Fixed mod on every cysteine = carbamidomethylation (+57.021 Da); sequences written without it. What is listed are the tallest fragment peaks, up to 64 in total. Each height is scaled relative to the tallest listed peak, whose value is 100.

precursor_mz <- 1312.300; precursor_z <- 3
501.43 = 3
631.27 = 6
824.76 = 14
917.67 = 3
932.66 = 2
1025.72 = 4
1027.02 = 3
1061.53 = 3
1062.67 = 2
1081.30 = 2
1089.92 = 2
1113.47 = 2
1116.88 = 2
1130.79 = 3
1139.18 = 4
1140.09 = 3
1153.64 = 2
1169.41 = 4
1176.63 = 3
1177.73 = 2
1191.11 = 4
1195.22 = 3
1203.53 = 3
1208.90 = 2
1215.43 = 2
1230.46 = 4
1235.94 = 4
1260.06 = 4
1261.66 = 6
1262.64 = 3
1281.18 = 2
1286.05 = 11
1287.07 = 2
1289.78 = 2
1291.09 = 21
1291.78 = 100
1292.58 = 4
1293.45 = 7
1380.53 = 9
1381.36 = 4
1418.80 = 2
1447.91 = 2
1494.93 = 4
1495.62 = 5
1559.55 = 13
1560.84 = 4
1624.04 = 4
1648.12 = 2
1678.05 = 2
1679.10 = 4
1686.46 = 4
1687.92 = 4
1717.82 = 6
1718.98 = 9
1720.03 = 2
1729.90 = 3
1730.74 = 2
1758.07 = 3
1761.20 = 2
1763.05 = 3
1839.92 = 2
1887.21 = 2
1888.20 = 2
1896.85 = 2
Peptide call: MVALM(ox)QEKNDLQLQVQSEADSLADAEERCDQLIK 70%; M(ox)VALMQEKNDLQLQVQSEADSLADAEERCDQLIK 25%
The site of the modification is ambiguous.
Protein's organism: Mus musculus | Measured neutral mass: 3933.878 Da
Annotated peaks for the leading candidate:
501.43 → y4+
631.27 → y10++
824.76 → y14++
932.66 → y7+
1025.72 → y18++
1139.18 → y20++
1176.63 → b10+
1177.73 → b10+ 13C
1261.66 → y10+
1262.64 → y10+ 13C
1289.78 → b11+
1380.53 → y24++
1494.93 → y26++
1560.84 → y13+
1717.82 → b30++
1758.07 → b15+

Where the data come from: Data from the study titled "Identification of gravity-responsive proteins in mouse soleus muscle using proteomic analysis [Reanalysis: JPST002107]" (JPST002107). The biological source of the sample is Mus musculus. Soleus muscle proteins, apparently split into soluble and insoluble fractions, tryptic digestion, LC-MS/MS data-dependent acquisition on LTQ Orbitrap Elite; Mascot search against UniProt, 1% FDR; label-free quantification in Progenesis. The sample: strain: C57BL/6J; material: soleus muscle; treatment: hindlimb unloading. Proteins were proteolysed with trypsin. The experiment used LTQ Orbitrap Elite as its mass spectrometer. Low-resolution MS/MS; allow 0.5 m/z on fragment masses.